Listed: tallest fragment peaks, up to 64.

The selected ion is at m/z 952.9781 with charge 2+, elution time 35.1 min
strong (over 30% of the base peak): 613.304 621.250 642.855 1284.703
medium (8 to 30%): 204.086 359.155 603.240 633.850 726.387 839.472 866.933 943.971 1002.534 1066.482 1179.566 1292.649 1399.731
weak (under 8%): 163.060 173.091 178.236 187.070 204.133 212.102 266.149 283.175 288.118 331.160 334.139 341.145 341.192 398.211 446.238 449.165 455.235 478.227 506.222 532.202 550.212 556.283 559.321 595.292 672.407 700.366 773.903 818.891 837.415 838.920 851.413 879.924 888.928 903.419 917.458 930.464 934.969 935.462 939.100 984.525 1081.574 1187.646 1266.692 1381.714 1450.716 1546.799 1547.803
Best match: ATGEFDPK(cam)YLIGTGGHGK, probability 90%
Elemental formula: C85H129N23O27
Calculated monoisotopic mass: 1903.9428 Da
Intensity explained: 91%
Observed mass: 1903.942 Da
Ions assigned:
mz,ion
173.091,b2
187.070,int GE
204.133,y2
212.102,b3-H2O
283.175,int PK(cam)
288.118,int TGE
331.160,a4
334.139,int GEF
341.145,b4-H2O
341.192,y3
359.155,b4
398.211,y4
446.238,int PK(cam)Y
449.165,int GEFD
455.235,y5
478.227,a5
506.222,b5
556.283,y6
559.321,int PK(cam)YL
595.292,y7-H2O
603.240,b6-H2O
613.304,y7
621.250,b6
633.850,y12-H2O(2+)
642.855,y12(2+)
672.407,int PK(cam)YLI
700.366,y13(2+)
726.387,y8
773.903,y14(2+)
839.472,y9
851.413,b16(2+)
866.933,y16(2+)
879.924,b17(2+)
903.419,b8
917.458,y17(2+)
943.971,precursor-H2O(2+)
984.525,y10-H2O
1002.534,y10
1066.482,b9
1179.566,b10
1187.646,y11
1266.692,y12-H2O
1284.703,y12
1292.649,b11
1381.714,y13-H2O
1399.731,y13
1450.716,b13
1546.799,y14
1547.803,y14 13C

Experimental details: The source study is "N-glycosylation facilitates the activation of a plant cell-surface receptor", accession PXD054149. Organism(s): Arabidopsis thaliana. The protein sample was treated with trypsin for digestion. Recorded with HCD fragmentation (instrument: Orbitrap Fusion Lumos).